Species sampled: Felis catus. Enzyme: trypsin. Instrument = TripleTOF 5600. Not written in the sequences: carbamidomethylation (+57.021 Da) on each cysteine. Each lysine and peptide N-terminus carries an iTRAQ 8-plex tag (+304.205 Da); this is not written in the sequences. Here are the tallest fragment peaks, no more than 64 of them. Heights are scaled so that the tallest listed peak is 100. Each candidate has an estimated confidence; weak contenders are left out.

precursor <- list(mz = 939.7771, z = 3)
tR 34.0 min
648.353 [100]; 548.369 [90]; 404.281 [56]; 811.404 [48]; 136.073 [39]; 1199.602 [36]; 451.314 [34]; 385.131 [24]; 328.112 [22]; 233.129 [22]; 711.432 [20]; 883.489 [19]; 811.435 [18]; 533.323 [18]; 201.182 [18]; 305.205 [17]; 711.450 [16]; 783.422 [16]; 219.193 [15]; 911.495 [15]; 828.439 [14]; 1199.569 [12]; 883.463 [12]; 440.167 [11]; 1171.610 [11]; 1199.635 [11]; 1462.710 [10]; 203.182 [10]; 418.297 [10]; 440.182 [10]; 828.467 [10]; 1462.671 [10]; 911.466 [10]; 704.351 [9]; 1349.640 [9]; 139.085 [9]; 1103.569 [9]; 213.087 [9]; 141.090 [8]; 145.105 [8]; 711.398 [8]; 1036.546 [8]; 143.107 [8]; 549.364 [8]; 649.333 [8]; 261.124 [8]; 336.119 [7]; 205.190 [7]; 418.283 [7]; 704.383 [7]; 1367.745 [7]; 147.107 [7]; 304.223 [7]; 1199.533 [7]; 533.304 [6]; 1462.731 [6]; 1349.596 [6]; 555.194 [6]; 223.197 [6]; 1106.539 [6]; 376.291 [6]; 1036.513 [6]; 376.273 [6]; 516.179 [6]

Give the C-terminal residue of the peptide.
Lysine (K)

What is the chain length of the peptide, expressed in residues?
Peptide length = 19 residues.

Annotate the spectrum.
451.31,y1 +K
548.37,y2 +P
711.43,y3 +Y
883.49,y5 +GD
1103.57,y7 +GY
404.28,b1 +V
533.32,b2 +E
648.35,b3 +D
811.40,b4 +Y
1036.51,b6 +QP
1199.60,b7 +Y
376.29,a1
783.42,a4
213.09,PD internal
233.13,PY-CO internal
261.12,PY internal
328.11,PDD internal
336.12,YGD internal
516.18,PDDGM internal
136.07,imm. Y

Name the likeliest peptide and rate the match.
VEDYQPYPDDGMGYGDYPK
Posterior probability: 99%

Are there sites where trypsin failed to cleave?
None were missed.

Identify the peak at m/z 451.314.
m/z 451.314 = y1; the last residue (K), charge 1+.